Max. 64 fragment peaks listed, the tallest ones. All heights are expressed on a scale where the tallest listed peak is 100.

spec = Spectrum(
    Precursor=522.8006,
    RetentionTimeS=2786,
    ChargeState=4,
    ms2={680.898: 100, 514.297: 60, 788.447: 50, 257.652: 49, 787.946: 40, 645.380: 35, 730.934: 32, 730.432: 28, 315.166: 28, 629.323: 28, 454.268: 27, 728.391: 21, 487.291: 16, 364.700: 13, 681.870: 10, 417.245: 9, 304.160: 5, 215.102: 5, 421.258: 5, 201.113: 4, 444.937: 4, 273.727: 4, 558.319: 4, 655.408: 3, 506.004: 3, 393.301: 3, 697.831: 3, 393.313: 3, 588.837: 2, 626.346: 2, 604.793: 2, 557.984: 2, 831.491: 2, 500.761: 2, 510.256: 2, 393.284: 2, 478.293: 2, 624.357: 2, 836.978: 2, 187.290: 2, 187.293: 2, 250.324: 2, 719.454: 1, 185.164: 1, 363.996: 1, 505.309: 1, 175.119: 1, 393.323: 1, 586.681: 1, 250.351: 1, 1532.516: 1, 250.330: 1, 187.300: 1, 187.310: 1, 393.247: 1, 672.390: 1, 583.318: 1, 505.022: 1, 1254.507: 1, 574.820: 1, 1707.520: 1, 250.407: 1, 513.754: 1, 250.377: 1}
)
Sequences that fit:
  VLLSSLKHPSNIAVDPIER (90%)
PTMs: none; Calculated mass: 2087.1739 Da; Backbone bonds with an ion: 8 of 18; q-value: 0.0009; From protein: Pro-epidermal growth factor (Egf, P01132); Residues: 159-177; Species: Mus musculus; Precursor neutral mass: 2087.173 Da; Stretches of unproven order: V1-N11
Fragment matches: {"y1": 175.119, "a2": 185.164, "internal VD": 215.102, "y4++": 257.652, "y2": 304.160, "y5++": 315.166, "y6++": 364.700, "y3": 417.245, "b13+++": 454.268, "b14+++": 487.291, "y4": 514.297, "b16+++": 557.984, "b16+++ M+1": 558.319, "b11++": 588.837, "y5": 629.323, "b12++": 645.380, "b13-NH3++": 672.390, "b13++": 680.898, "y6": 728.391, "b14++": 730.432, "b14++ M+1": 730.934, "b15++": 787.946, "b15++ M+1": 788.447}

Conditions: Species sampled: Mus musculus. Urinary exosomes from five humanized sickle cell disease (Townes) mice were compared at 2 months (no albuminuria) and 4 months (albuminuria) of age. The aim was to find proteins whose excretion rises with albuminuria as candidate biomarkers of sickle nephropathy. Each sample was run in triplicate with label-free quantitation. The sample: genotype: humanized sickle cell disease (Townes); material: urinary exosomes. Enzymatic digestion was performed using trypsin. Mass spectrometer: LTQ Orbitrap. Fragmentation method: CID.